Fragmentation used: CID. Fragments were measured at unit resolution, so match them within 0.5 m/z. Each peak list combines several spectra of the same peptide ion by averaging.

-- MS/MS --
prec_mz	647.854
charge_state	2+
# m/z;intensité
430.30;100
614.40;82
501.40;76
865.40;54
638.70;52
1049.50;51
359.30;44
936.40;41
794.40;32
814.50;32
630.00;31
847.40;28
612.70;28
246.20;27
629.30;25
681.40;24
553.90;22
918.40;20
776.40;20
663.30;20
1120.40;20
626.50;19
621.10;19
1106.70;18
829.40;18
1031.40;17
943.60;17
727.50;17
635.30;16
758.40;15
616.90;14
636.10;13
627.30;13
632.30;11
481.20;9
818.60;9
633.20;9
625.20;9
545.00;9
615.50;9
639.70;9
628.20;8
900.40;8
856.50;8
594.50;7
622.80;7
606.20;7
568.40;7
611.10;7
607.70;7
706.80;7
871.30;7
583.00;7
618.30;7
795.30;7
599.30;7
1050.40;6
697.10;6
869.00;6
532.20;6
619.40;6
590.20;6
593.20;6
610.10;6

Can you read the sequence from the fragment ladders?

With m/z 647.854 and charge 2+, the precursor has a neutral mass of 1293.693 Da.

For the y series, read from the C-terminus and start from water plus a proton (19.018):
y2 246.20: +227.18 = a gap consistent with A + R, or K/Q + V, or L/I + N
y3 359.30: +113.10 = L/I
y4 430.30: +71.00 = A
y5 501.40: +71.10 = A
y6 614.40: +113.00 = L/I
y7 727.50: +113.10 = L/I
y8 814.50: +87.00 = S
y9 943.60: +129.10 = E
y10 1106.70: +163.10 = Y
The whole peptide (MH+) lies 188.00 above the last y ion, matching a gap consistent with G + M, or S + T

b ladder (N-terminus first), start = proton (1.007):
b? 481.20: +480.19 = residues not identified by this step
b? 568.40: +87.20 = S
b? 681.40: +113.00 = L/I
b? 794.40: +113.00 = L/I
b? 865.40: +71.00 = A
b? 936.40: +71.00 = A
b? 1049.50: +113.10 = L/I
b? 1120.40: +70.90 = A
Last b ion to MH+ minus water: 156.29 = R

What the steps support is [gap 188.00]YESLLAALAR; they leave the rest open. L is written for L/I.

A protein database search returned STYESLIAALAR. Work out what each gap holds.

188.00 Da is ST, whose residues add up to 188.080.
The peptide's calculated mass is 1293.693 Da.

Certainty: confident, 99%
Fragment ions: 246.20 = y2 +AR | 359.30 = y3 +L | 430.30 = y4 +A | 501.40 = y5 +A | 614.40 = y6 +I | 727.50 = y7 +L | 814.50 = y8 +S | 943.60 = y9 +E | 1106.70 = y10 +Y | 553.90 = y10++ | 481.20 = b4 | 568.40 = b5 +S | 681.40 = b6 +L | 794.40 = b7 +I | 865.40 = b8 +A | 936.40 = b9 +A | 1049.50 = b10 +L | 1120.40 = b11 +A | 663.30 = b6-H2O | 776.40 = b7-H2O | 847.40 = b8-H2O | 918.40 = b9-H2O | 1031.40 = b10-H2O | 638.70 = parent-H2O++ | 615.50 = y6 iso1 | 795.30 = b7 iso1 | 1050.40 = b10 iso1